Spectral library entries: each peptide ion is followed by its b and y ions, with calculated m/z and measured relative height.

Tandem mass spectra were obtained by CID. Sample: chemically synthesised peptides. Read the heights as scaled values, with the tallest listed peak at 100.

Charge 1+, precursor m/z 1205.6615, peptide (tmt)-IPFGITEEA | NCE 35
[343.254,5] = b1
[587.375,8] = b3
[619.293,2] = y6
[644.397,15] = b4
[757.481,26] = b5
[766.362,1] = y7
[858.529,13] = b6
[863.415,100] = y8
[987.571,33] = b7
[1116.614,50] = b8

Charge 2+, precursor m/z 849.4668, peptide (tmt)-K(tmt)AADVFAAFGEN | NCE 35
[466.193,5] = y4
[537.230,2] = y5
[545.837,20] = b6(2+)
[581.355,53] = b7(2+)
[587.428,5] = b1
[608.267,2] = y6
[616.874,100] = b8(2+)
[658.465,3] = b2
[690.408,37] = b9(2+)
[718.919,32] = b10(2+)
[729.502,5] = b3
[755.336,2] = y7
[783.440,72] = b11(2+)
[943.598,10] = b5
[1090.666,13] = b6
[1161.703,17] = b7
[1232.740,21] = b8
[1379.809,3] = b9
[1436.830,2] = b10

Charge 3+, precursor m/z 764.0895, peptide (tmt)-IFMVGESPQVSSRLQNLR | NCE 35
[288.203,1] = y2
[343.254,14] = b1
[402.246,2] = y3
[443.764,1] = y7(2+)
[487.281,1] = y8(2+)
[490.323,12] = b2
[530.305,3] = y4
[536.815,2] = y9(2+)
[600.844,2] = y10(2+)
[621.363,21] = b3
[643.389,7] = y5
[649.370,9] = y11(2+)
[692.886,54] = y12(2+)
[720.432,24] = b4
[757.408,1] = y13(2+)
[777.453,10] = b5
[785.918,24] = y14(2+)
[799.490,2] = y6
[824.440,8] = b13(2+)
[835.453,16] = y15(2+)
[880.982,4] = b14(2+)
[900.973,26] = y16(2+)
[906.496,36] = b6
[945.011,4] = b15(2+)
[973.554,2] = y8
[974.507,100] = y17(2+)
[993.528,24] = b7
[1002.033,23] = b16(2+)
[1058.575,22] = b17(2+)
[1072.622,1] = y9
[1218.639,3] = b9
[1317.707,1] = b10